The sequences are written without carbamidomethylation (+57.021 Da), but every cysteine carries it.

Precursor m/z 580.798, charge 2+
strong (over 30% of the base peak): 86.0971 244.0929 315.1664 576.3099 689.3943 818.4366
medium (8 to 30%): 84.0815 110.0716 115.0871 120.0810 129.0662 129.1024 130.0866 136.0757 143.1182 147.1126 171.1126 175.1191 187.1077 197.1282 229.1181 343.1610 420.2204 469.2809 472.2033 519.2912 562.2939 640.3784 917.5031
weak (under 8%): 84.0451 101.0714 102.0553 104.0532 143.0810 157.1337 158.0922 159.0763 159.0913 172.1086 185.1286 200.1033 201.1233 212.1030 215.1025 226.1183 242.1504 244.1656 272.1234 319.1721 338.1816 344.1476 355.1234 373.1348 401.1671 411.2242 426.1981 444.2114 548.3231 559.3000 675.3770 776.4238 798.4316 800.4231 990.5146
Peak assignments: imm(E-H2O) at 84.0451, imm(L/I) at 86.0971, a2 at 101.0714, imm(E) at 102.0553, b2 at 129.0662, int IG-CO at 143.1182, y1-NH3 at 158.0922, int TG at 159.0763, int IG at 171.1126, y1 at 175.1191, int DV-CO at 187.1077, int VT at 201.1233, int DV at 215.1025, int VE at 229.1181, b3 at 244.0929, int GDV at 272.1234, a4 at 315.1664, y3 at 319.1721, b4 at 343.1610, int DVE at 344.1476, int GDVE at 401.1671, y4 at 420.2204, a5 at 444.2114, b5 at 472.2033, y5 at 519.2912, y6 at 576.3099, y7 at 689.3943, y8-H2O at 800.4231, y8 at 818.4366, y9 at 917.5031
Proposed sequence: AGDVEIGVTGSR (99%)
Elemental formula: C47H81N15O19; Calculated mass: 1159.5833 Da; Backbone bonds with an ion: 9 of 11; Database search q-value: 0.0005; From protein: Folate-binding protein YgfZ (F7D13_10960, A0ABX6EM36); Measured neutral mass: 1159.581 Da; Order not fixed by the main ion series: A1-G2, G10-S11

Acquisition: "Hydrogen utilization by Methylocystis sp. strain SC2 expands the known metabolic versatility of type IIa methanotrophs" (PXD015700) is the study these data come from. Derived from Methylocystis hydrogenophila. Sample details: strain: SC2; material: cells. For digestion, trypsin was used. Tandem mass spectra were obtained on Q Exactive.